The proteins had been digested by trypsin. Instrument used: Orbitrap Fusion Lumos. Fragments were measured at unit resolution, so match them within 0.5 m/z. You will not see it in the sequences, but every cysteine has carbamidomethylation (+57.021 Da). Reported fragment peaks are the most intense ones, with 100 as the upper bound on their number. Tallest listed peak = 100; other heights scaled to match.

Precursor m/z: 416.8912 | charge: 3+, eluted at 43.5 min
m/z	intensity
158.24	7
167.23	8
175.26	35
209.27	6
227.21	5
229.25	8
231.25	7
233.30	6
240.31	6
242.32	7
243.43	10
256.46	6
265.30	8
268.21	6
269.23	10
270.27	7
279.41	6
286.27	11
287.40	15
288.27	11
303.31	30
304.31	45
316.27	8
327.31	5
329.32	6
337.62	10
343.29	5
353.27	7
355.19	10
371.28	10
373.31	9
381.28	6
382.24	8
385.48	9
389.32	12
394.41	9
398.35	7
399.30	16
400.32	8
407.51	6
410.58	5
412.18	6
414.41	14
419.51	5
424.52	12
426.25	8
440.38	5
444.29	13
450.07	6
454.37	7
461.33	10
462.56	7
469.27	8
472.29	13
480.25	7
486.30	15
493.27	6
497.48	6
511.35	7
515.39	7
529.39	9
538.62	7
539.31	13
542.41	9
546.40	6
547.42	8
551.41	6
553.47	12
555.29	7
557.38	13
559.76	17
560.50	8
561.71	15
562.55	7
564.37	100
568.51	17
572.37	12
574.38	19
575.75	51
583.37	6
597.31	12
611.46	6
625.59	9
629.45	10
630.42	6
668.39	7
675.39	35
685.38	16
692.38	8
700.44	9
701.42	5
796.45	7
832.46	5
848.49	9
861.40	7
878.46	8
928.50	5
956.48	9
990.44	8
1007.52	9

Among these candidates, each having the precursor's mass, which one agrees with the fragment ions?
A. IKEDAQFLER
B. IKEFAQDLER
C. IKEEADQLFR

A

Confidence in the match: almost certain
Interpreted peaks:
* 175.26 = y1
* 304.31 = y2
* 564.37 = y4
* 692.38 = y5
* 382.24 = y6^2
* 878.46 = y7
* 1007.52 = y8
* 568.51 = y9^2
* 242.32 = b2
* 371.28 = b3
* 486.30 = b4
* 557.38 = b5
* 279.41 = b5^2
* 685.38 = b6
* 832.46 = b7
* 399.30 = y3-H2O
* 546.40 = y4-H2O
* 675.39 = y5-NH3
* 353.27 = b3-H2O
* 469.27 = b4-NH3
* 539.31 = b5-H2O